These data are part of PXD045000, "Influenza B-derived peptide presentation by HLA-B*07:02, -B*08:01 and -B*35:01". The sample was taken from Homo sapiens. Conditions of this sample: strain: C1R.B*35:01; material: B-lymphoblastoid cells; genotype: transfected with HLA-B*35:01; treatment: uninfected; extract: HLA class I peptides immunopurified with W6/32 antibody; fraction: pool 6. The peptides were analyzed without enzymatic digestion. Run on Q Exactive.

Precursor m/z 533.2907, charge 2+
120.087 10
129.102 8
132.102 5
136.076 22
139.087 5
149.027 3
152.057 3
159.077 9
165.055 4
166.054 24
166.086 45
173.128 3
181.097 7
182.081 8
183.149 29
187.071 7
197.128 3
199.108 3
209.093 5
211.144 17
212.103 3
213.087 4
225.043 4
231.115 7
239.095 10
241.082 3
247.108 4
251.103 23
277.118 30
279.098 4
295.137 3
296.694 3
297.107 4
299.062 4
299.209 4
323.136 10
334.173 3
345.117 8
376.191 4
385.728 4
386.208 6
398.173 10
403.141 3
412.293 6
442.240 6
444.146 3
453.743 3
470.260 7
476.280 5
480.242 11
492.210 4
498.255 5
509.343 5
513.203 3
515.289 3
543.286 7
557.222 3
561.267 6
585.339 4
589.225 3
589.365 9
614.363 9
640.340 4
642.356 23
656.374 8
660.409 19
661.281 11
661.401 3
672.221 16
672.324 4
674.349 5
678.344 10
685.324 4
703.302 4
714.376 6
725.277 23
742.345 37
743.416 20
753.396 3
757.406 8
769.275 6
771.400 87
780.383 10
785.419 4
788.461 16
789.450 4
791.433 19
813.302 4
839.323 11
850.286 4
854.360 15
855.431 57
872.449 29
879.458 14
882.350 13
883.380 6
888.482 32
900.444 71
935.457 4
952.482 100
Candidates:
* LPLGKIM(+15.99)DY [0.99]
Modifications: oxidation on M7 | Monoisotopic mass: 1064.5576 Da | Explained intensity: 31% | Bonds covered: 8 of 8 | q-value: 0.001 | Protein match: TRAF3-interacting protein 1 (TRAF3IP1, Q8TDR0) | Residues whose order the peaks leave open: none
Peak assignments: y1 182.081, y2 297.107, y3 444.146, y4 557.222, y5 685.324, y6 742.345, y7 855.431, y8 952.482, b2 211.144, b5 509.343, y2-H2O 279.098, y6-CH4SO 678.344, y7-CH4SO 791.433, y8-CH4SO 888.482, y8-NH3 935.457, a2 183.149, internal LGK 299.209, internal LGKI 412.293, imm(Y) 136.076
Likely also present: DYQALRTSI (2+, m/z 533.78): y1 132.102, y4 476.280, y5 589.365, y6 660.409, y7 788.461